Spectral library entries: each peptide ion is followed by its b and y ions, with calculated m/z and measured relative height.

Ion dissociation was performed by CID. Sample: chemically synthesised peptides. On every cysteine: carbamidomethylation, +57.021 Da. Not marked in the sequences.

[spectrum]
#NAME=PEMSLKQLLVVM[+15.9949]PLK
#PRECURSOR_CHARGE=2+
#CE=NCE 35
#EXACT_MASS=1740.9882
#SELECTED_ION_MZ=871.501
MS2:
357.250 / 545 y3
358.143 / 272 b3
504.285 / 454 y4
558.259 / 363 b5
603.353 / 636 y5
686.354 / 454 b6
693.380 / 182 b12++
702.422 / 726 y6
758.454 / 999 y13++
798.449 / 182 b14++
814.413 / 363 b7
815.506 / 818 y7
822.975 / 91 y14++
927.497 / 545 b8
928.590 / 726 y8
1040.581 / 908 b9
1056.649 / 999 y9
1139.649 / 818 b10
1184.744 / 726 y10
1238.718 / 908 b11
1297.828 / 182 y11
1384.860 / 182 y12
1385.753 / 818 b12

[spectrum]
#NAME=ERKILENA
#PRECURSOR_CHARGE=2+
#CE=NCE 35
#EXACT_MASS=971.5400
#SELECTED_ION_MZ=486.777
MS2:
204.098 / 293 y2
286.151 / 119 b2
320.711 / 33 b5++
333.140 / 109 y3
344.205 / 22 y6++
385.232 / 206 b6++
414.246 / 152 b3
422.256 / 999 y7++
442.253 / 923 b7++
446.225 / 282 y4
527.330 / 217 b4
559.309 / 33 y5
640.414 / 445 b5
687.404 / 76 y6
769.457 / 608 b6
843.505 / 76 y7

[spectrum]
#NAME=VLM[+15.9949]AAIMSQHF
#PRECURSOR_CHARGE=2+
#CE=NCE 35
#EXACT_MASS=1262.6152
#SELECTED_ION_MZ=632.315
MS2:
213.160 / 80 b2
303.145 / 150 y2
360.195 / 100 b3
431.232 / 120 b4
452.721 / 20 y8++
502.269 / 300 b5
518.236 / 699 y4
526.239 / 849 y9++
549.775 / 999 b10++
582.781 / 130 y10++
615.353 / 539 b6
649.276 / 490 y5
746.394 / 559 b7
762.360 / 490 y6
833.426 / 300 b8
904.435 / 280 y8
961.485 / 100 b9
1051.470 / 400 y9
1098.543 / 40 b10

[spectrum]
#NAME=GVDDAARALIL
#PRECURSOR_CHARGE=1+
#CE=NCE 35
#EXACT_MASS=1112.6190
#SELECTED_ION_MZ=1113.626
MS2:
529.225 / 10 b6
585.408 / 20 y5
656.445 / 30 y6
685.326 / 130 b7
727.482 / 999 y7
756.363 / 50 b8
842.509 / 969 y8
869.448 / 150 b9
957.536 / 50 y9
982.532 / 370 b10

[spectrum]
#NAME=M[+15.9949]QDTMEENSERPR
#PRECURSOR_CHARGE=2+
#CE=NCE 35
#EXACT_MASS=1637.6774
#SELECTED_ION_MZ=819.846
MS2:
272.172 / 70 y2
391.128 / 10 b3
428.273 / 110 y3
492.176 / 10 b4
508.741 / 20 y8++
623.216 / 20 b5
624.786 / 999 y10++
682.299 / 110 y11++
732.790 / 30 b12++
746.328 / 20 y12++
752.259 / 40 b6
758.390 / 130 y6
881.302 / 30 b7
887.433 / 60 y7
995.344 / 20 b8
1016.476 / 20 y8
1147.516 / 20 y9
1211.419 / 30 b10
1248.564 / 20 y10
1367.520 / 30 b11

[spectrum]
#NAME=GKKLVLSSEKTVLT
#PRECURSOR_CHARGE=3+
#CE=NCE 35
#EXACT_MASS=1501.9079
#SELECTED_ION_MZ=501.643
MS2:
186.124 / 14 b2
233.150 / 28 y2
314.219 / 14 b3
320.231 / 70 b6++
363.747 / 42 b7++
389.221 / 14 y7++
407.263 / 28 b8++
427.303 / 28 b4
433.266 / 28 y4
471.785 / 56 b9++
526.371 / 42 b5
535.832 / 42 b10++
561.361 / 28 y5
586.356 / 42 b11++
595.356 / 14 y11++
635.890 / 239 b12++
639.455 / 70 b6
659.403 / 70 y12++
690.403 / 28 y6
692.432 / 999 b13++
726.487 / 28 b7
777.435 / 56 y7
864.467 / 56 y8

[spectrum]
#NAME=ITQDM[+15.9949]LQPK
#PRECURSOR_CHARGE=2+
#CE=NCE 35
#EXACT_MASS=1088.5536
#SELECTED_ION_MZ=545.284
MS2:
215.139 / 140 b2
244.166 / 769 y2
343.198 / 20 b3
372.224 / 190 y3
374.189 / 20 y6++
438.218 / 619 y7++
458.225 / 80 b4
485.308 / 100 y4
488.742 / 420 y8++
605.260 / 50 b5
632.344 / 140 y5
718.344 / 200 b6
747.371 / 370 y6
846.403 / 999 b7
875.429 / 539 y7
943.455 / 10 b8
976.477 / 90 y8